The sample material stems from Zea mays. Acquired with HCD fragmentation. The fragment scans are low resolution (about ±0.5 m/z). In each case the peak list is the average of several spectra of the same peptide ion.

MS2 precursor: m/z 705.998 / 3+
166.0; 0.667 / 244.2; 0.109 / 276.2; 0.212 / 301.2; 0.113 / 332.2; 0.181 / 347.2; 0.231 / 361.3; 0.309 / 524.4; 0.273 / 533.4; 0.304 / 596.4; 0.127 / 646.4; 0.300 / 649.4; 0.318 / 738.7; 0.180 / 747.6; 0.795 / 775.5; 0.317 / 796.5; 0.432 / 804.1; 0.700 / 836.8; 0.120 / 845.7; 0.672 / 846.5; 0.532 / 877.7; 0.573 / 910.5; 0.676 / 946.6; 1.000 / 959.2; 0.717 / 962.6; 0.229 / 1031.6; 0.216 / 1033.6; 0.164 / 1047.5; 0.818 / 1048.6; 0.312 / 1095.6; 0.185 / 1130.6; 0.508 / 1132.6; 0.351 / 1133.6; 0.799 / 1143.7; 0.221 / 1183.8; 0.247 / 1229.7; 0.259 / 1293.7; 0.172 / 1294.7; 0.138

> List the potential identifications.
  AQYFLAEVM(+15.99)HNFNGTTEK | 99%

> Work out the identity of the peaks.
ion	m/z
y2	276.2
y9(2+)	524.4
y6	649.4
y13-H2O(2+)	738.7
y13(2+)	747.6
y7	796.5
y14(2+)	804.1
y15(2+)	877.7
y8	910.5
y16(2+)	959.2
y9	1047.5
y9 M+1	1048.6
y11	1293.7
y11 M+1	1294.7

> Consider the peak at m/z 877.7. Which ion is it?
The signal at m/z 877.7 is annotated y15(2+): the last 15 residues (FLAEVMHNFNGTTEK), charge 2+.